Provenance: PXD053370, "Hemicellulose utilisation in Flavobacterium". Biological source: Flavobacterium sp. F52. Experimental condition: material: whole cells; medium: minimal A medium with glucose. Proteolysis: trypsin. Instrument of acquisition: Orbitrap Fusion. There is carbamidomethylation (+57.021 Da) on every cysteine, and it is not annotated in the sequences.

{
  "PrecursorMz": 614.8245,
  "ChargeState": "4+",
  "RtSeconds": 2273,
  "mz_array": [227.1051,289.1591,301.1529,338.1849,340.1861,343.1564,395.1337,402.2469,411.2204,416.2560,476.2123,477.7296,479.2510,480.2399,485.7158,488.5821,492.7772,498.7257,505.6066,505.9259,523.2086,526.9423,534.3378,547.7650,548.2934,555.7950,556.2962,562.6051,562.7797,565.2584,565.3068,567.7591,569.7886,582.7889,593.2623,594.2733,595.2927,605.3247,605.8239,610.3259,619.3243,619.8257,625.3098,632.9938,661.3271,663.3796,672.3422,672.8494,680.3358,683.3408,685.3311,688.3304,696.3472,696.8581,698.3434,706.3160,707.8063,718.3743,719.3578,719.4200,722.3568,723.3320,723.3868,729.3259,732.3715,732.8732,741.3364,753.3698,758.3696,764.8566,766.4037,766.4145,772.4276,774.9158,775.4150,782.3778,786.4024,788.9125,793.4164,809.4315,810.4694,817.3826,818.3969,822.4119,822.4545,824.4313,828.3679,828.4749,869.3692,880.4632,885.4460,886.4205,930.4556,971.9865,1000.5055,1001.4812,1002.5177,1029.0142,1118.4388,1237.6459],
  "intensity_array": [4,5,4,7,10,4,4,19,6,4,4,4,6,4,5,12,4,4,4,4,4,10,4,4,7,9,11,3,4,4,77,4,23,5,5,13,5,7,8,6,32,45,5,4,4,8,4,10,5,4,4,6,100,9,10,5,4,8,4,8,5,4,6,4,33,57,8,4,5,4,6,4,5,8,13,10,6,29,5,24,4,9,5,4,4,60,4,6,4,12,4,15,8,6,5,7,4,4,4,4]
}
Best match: LAVHLSHNEHVPEIAIMYLNR
Estimated confidence: 99%
Chemical formula: C110H174N32O30S
Precursor mass error: -4.3 ppm
Explained intensity: 56%
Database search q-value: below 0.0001
Observed mass: 2455.269 Da
Order not shown by the fragments: L1-L5, S6-H10, P12-E13, N20-R21
Peak annotations: 696.3472 is y5, 565.3068 is y4, 824.4313 is b15^2+, 732.8732 is b13^2+ isotope, 619.8257 is b11^2+ isotope, 732.3715 is b13^2+, 619.3243 is b11^2+, 788.9125 is b14^2+, 809.4315 is y6, 569.7886 is b10^2+, 402.2469 is y3, 488.5821 is b13^3+, 880.4632 is y7, 340.1861 is int PEI, 411.2204 is int PEIA, 610.3259 is y10^2+, 723.3868 is b19^3+, 289.1591 is y2, 1237.6459 is b11, 534.3378 is b5